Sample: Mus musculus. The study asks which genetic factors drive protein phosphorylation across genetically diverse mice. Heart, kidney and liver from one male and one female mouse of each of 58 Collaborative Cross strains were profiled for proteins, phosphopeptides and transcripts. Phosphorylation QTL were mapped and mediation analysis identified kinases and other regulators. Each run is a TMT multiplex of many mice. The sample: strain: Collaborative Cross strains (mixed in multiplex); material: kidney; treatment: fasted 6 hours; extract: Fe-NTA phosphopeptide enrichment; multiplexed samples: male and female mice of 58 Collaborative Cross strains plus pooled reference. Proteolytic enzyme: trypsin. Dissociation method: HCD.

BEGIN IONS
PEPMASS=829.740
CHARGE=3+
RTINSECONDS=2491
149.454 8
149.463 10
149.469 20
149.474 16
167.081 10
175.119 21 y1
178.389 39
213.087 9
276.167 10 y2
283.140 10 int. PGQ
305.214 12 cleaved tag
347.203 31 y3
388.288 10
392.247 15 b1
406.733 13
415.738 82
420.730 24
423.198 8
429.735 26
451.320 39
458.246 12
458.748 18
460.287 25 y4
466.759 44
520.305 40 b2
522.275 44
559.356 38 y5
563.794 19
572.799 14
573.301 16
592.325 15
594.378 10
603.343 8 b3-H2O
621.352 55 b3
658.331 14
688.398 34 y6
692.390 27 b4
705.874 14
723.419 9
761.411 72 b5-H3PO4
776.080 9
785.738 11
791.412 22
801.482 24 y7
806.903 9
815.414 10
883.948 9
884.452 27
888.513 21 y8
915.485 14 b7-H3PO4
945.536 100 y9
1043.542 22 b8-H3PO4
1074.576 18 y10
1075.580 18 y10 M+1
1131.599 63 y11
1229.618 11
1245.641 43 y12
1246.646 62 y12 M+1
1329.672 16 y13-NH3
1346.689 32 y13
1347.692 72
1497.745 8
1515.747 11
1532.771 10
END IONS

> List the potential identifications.
(tmtpro)-SQTAS(ph)PGQTNGEGSLEVLATR 99%

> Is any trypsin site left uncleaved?
None present.